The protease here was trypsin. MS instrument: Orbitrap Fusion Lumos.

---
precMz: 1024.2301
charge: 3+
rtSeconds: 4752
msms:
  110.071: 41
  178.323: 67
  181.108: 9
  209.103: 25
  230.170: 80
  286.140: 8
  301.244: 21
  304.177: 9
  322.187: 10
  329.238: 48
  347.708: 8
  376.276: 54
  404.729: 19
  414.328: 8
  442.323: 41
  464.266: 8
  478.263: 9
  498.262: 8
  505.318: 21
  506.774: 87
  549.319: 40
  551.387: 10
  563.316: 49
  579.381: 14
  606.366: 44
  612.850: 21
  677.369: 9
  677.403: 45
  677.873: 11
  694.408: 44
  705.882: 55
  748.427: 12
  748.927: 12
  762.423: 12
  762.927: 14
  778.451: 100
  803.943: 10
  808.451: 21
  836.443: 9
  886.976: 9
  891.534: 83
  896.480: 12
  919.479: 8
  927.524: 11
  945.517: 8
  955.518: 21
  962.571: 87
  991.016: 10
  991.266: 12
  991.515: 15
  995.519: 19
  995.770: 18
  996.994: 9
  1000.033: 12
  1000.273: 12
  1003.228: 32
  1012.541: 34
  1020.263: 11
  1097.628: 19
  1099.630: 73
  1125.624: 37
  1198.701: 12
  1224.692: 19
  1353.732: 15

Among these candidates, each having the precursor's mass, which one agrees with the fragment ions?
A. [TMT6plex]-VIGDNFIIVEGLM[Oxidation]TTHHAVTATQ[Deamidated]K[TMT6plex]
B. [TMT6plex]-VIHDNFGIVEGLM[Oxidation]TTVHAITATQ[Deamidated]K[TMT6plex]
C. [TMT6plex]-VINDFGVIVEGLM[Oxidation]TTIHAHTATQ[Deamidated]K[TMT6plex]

Answer: B
The b and y ion matches total 7 for A, 28 for B and 7 for C.

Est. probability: 99%
Ion assignments:
imm. H 110.07
int HA-CO 181.11
int HA 209.10
whole tag 230.17
int VEG 286.14
a(1) 301.24
int HAI 322.19
b(1) 329.24
b(4) 2+ 347.71
y(1) 376.28
b(5) 2+ 404.73
a(2) 414.33
b(2) 442.32
b(6) 2+ 478.26
b(7)-NH3 2+ 498.26
y(2) 505.32
b(7) 2+ 506.77
a(3) 551.39
b(8) 2+ 563.32
b(3) 579.38
y(3) 606.37
b(9) 2+ 612.85
b(10) 2+ 677.37
y(4) 677.40
b(10) 2+ M+1 677.87
b(4) 694.41
b(11) 2+ 705.88
b(12) 2+ 762.42
b(12) 2+ M+1 762.93
y(5) 778.45
b(5) 808.45
y(6) 891.53
a(6) 927.52
b(6) 955.52
y(7) 962.57
b(7)-NH3 995.52
b(7) 1012.54
a(8) 1097.63
y(8) 1099.63
b(8) 1125.62
y(9) 1198.70
b(9) 1224.69
b(10) 1353.73